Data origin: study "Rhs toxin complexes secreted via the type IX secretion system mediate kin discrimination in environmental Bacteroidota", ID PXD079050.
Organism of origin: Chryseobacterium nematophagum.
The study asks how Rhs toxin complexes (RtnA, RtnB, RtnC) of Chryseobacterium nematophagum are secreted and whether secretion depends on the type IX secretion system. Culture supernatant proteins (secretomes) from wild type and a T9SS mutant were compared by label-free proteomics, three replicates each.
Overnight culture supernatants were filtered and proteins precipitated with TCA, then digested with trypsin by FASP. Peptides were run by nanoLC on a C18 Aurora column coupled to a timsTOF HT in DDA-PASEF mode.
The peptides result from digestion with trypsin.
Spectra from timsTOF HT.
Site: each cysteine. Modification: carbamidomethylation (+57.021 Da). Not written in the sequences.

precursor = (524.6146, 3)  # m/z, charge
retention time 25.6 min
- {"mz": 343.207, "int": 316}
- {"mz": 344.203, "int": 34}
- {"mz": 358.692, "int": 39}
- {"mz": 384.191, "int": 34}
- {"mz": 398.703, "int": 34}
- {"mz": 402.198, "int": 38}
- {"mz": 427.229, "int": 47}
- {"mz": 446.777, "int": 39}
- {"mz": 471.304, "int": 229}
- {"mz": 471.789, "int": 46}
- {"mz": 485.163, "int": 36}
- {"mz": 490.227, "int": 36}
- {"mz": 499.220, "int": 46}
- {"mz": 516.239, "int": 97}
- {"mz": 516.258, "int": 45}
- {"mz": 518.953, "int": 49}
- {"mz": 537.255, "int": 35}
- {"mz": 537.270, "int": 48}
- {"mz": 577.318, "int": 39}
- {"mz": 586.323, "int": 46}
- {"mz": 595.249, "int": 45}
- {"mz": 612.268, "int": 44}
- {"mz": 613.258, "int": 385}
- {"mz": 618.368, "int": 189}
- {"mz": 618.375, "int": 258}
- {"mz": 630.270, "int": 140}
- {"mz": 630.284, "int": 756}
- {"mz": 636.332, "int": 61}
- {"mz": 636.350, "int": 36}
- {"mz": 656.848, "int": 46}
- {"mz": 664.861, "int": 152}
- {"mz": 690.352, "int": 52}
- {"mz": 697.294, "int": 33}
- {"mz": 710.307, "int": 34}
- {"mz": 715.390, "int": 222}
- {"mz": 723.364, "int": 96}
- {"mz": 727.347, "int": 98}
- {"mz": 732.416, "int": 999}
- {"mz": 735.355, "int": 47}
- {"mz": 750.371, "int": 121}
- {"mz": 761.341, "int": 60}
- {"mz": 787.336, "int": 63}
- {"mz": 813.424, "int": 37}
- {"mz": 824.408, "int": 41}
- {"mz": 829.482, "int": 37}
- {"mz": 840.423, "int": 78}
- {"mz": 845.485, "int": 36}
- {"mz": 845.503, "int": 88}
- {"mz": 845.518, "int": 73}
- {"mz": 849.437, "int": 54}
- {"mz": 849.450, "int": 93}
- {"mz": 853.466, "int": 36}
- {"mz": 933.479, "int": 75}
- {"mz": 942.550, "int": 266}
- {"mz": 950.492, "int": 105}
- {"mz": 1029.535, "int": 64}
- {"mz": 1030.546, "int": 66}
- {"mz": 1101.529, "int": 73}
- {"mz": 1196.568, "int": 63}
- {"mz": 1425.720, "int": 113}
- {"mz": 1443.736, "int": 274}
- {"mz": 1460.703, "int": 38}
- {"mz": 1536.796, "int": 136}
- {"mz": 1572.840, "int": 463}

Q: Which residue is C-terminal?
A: Arginine (R).

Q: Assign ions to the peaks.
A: 343.207 [y3] | 471.304 [y4] | 618.375 [y5] | 732.416 [y6] | 845.503 [y7] | 942.550 [y8] | 471.789 [y8^2] | 636.350 [y11^2] | 664.861 [y12^2] | 1443.736 [y13] | 402.198 [b4] | 516.239 [b5] | 630.284 [b6] | 727.347 [b7] | 840.423 [b8] | 1101.529 [b10] | 715.390 [y6-NH3] | 577.318 [y10-NH3^2] | 1425.720 [y13-H2O] | 384.191 [b4-H2O] | 499.220 [b5-NH3] | 612.268 [b6-H2O] | 613.258 [b6-NH3] | 710.307 [b7-NH3] | 690.352 [b13-H2O^2]

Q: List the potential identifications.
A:
#1 KDGTNNPLNFKPAR	0.99

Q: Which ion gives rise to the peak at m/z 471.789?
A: m/z 471.789 = y8^2; the last 8 residues (PLNFKPAR), charge 2+.

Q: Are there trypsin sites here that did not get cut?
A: 1: after K1.

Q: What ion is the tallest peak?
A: The ion at m/z 732.416 is y6, corresponding to the last 6 residues (NFKPAR), charge 1+.